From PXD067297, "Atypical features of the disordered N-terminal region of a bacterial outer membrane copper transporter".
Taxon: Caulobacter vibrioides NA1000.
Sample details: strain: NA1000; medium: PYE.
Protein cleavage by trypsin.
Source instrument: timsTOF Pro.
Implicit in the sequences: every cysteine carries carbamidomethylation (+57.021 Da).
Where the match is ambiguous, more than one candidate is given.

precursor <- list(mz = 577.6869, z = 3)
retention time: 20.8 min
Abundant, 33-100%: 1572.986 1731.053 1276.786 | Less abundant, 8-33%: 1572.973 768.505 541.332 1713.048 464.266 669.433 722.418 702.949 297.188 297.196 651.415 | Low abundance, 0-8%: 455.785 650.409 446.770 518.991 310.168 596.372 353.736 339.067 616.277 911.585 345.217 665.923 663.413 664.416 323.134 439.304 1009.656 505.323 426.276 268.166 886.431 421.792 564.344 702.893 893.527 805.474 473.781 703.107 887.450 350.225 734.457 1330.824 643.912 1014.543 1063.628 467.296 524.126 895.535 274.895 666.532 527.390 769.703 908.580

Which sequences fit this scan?
SAPAKPAVVAAVKPVTPK [almost certain, 99%]

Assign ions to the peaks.
345.217 → y3 +TPK
541.332 → y5 +PV
669.433 → y6 +K
768.505 → y7 +V
455.785 → y9^2 +AA
1009.656 → y10 +V
505.323 → y10^2
1276.786 → y13 +PAV
702.949 → y14^2 +K
1572.986 → y16 +PA
722.418 → b8
446.770 → b10^2 +VA
426.276 → y4-18
651.415 → y6-18
1731.053 → precursor
268.166 → int PAV